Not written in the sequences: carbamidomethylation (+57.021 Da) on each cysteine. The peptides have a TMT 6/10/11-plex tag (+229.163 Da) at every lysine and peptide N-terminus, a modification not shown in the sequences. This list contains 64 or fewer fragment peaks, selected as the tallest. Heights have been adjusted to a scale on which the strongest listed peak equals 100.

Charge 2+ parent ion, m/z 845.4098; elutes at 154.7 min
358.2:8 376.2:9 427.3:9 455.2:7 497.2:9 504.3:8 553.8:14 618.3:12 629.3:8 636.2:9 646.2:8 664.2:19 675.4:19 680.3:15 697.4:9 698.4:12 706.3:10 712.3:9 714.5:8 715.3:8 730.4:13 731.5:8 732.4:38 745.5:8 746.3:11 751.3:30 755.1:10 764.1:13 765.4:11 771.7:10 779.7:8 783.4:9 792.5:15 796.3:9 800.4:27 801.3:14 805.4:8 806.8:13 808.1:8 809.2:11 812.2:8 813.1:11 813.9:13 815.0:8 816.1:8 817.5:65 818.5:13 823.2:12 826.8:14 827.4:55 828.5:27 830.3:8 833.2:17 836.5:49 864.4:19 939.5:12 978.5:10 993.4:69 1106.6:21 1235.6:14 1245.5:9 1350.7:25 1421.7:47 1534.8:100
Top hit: YNEDLELEDAIH
Certainty: confident
Other contenders: none close
Modified residues: only the fixed ones
Calculated monoisotopic mass: 1688.8096 Da
Mass error: -2.7 ppm
Intensity explained: 37%
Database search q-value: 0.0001
From protein: Proteasome subunit alpha type-2 (Psma2, P17220)
Location: 178-189
Organism: Rattus norvegicus
Neutral mass: 1688.805 Da
Explained peaks: 455.2 is y4, 618.3 is b3-H2O, 697.4 is y6, 751.3 is b4, 836.5 is precursor-H2O++, 864.4 is b5, 939.5 is y8, 993.4 is b6, 1106.6 is b7, 1235.6 is b8, 1350.7 is b9, 1421.7 is b10, 1534.8 is b11

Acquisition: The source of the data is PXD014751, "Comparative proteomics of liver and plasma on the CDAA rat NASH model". Material from Rattus norvegicus was analysed. The sample: strain: Han Wistar (RjHan:WI); time: 12 weeks on diet; diet: CDAA and CSAA animals mixed in one TMT plex. Proteolysis was carried out with trypsin. Instrument: Orbitrap Fusion Lumos (fragmentation by CID). MS2 resolution: low (0.5 m/z tolerance).